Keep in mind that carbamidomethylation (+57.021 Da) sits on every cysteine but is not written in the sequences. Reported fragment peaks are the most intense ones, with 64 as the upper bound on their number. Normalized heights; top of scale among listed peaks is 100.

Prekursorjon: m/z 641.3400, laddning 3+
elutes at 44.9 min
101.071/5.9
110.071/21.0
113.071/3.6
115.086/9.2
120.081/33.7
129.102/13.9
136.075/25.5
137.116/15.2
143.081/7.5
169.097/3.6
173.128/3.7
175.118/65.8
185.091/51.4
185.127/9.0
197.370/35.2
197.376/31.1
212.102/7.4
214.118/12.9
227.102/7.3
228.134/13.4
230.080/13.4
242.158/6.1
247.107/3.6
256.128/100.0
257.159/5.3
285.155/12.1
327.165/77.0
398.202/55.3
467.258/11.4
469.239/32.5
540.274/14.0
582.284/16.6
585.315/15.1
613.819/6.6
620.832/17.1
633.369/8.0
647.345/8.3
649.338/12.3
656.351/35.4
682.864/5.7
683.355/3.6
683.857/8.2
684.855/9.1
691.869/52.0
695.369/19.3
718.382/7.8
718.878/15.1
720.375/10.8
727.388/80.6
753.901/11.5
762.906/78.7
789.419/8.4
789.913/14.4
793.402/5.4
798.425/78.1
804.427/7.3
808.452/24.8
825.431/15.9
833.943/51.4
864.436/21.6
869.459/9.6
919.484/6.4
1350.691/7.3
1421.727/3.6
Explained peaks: 175.118 [y1], 585.315 [y15²⁺], 620.832 [y16²⁺], 656.351 [y17²⁺], 691.869 [y18²⁺], 727.388 [y19²⁺], 762.906 [y20²⁺], 798.425 [y21²⁺], 833.943 [y22²⁺], 869.459 [y23²⁺], 185.091 [b2], 256.128 [b3], 327.165 [b4], 398.202 [b5], 469.239 [b6], 540.274 [b7], 683.355 [y18-NH3²⁺], 718.878 [y19-NH3²⁺], 789.913 [y21-NH3²⁺], 825.431 [y22-NH3²⁺], 228.134 [a3], 115.086 [internal AA-CO], 143.081 [internal AA], 185.127 [internal AL], 214.118 [internal AAA], 285.155 [internal AAAA]
Sequence: [Acetyl]-AAAAAAAAAAAAAAAALAAAAGGGR
Conf.: favoured
Lower-ranked matches: n/a

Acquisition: The sample comes from Homo sapiens. Sample conditions: strain: HEK293; material: cells; method: SILAC labelling; fraction: 14. Fragmented by HCD.